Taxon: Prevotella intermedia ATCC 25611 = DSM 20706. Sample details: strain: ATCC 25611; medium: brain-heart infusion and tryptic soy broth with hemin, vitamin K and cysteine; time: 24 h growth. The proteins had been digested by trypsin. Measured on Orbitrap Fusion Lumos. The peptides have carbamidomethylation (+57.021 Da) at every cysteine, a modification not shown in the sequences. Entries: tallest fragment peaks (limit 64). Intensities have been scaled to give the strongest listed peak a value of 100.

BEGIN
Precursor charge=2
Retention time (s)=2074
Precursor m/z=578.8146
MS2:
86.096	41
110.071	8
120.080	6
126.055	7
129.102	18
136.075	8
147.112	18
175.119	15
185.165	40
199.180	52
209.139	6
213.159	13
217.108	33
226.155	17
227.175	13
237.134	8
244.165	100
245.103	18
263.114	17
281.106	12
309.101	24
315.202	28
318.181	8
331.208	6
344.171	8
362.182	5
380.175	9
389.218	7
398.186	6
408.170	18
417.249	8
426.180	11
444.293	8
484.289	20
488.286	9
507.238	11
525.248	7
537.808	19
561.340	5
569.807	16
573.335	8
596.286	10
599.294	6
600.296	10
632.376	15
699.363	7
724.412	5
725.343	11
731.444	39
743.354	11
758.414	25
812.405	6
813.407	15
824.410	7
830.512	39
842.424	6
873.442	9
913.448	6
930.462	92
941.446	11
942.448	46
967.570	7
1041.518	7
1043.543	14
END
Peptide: (ac)-M(ox)HVVAFVAPK
Certainty: 0.90
Chemical formula: C54H85N13O13S | Calculated mass: 1155.6111 Da | Precursor error: +3.1 ppm | Share of listed intensity explained: 46% | Bond coverage: 9 of 9 | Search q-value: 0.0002
Fragment matches:
110.071: imm. H
120.080: imm. F
129.102: y1-H2O
147.112: y1
226.155: y2-H2O
244.165: y2
263.114: b2-CH4SO
309.101: b2-H2O
315.202: y3
318.181: int VAF
362.182: b3-CH4SO
389.218: int AFVA
398.186: a3
408.170: b3-H2O
417.249: int VVAF
426.180: b3
484.289: y9^2+
507.238: b4-H2O
525.248: b4
561.340: y5
569.807: parent-H2O^2+
596.286: b5
632.376: y6
725.343: b6-H2O
731.444: y7
743.354: b6
824.410: b7-H2O
830.512: y8
842.424: b7
967.570: y9